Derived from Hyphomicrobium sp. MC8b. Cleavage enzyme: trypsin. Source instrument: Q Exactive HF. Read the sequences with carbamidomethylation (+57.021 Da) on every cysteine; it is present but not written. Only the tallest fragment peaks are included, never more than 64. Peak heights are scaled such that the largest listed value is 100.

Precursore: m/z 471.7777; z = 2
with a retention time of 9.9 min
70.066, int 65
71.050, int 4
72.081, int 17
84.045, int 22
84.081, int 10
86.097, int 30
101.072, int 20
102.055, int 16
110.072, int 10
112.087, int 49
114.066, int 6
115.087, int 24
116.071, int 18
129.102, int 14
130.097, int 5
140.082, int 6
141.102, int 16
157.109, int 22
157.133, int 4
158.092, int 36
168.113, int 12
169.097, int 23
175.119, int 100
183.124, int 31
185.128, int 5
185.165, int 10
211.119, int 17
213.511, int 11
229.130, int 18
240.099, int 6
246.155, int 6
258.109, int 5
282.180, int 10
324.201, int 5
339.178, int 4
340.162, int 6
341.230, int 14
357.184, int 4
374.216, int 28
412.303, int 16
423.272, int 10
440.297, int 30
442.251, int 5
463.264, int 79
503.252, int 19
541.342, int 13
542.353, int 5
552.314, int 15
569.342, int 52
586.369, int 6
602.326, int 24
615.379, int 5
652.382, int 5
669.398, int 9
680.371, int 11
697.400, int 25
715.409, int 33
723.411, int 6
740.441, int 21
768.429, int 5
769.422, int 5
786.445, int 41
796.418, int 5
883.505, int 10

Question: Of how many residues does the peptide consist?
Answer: A total of 8 residues.

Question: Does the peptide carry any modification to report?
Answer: None.

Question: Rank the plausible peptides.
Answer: RALVEQAR, probability 99%

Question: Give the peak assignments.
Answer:
| m/z | ion |
|---|---|
| 72.081 | Imm-V |
| 84.045 | Imm-E-H2O |
| 86.097 | Imm-L/I |
| 101.072 | Imm-Q |
| 102.055 | Imm-E |
| 112.087 | Imm-R-NH3 |
| 157.109 | y1-H2O |
| 157.133 | AL-CO internal |
| 158.092 | y1-NH3 |
| 175.119 | y1 |
| 185.128 | AL internal |
| 211.119 | b2-NH3 |
| 229.130 | y2-NH3 |
| 240.099 | EQ-H2O internal |
| 246.155 | y2 |
| 258.109 | EQ internal |
| 324.201 | b3-NH3 |
| 341.230 | b3 |
| 357.184 | y3-NH3 |
| 374.216 | y3 |
| 412.303 | a4 |
| 423.272 | b4-NH3 |
| 440.297 | b4 |
| 463.264 | p-NH3^2 |
| 503.252 | y4 |
| 541.342 | a5 |
| 552.314 | b5-NH3 |
| 569.342 | b5 |
| 602.326 | y5 |
| 680.371 | b6-NH3 |
| 697.400 | b6 |
| 715.409 | y6 |
| 740.441 | a7 |
| 768.429 | b7 |
| 769.422 | y7-NH3 |
| 786.445 | y7 |

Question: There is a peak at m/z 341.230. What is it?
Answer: m/z 341.230, ion b3, the first 3 residues (RAL), charge 1+.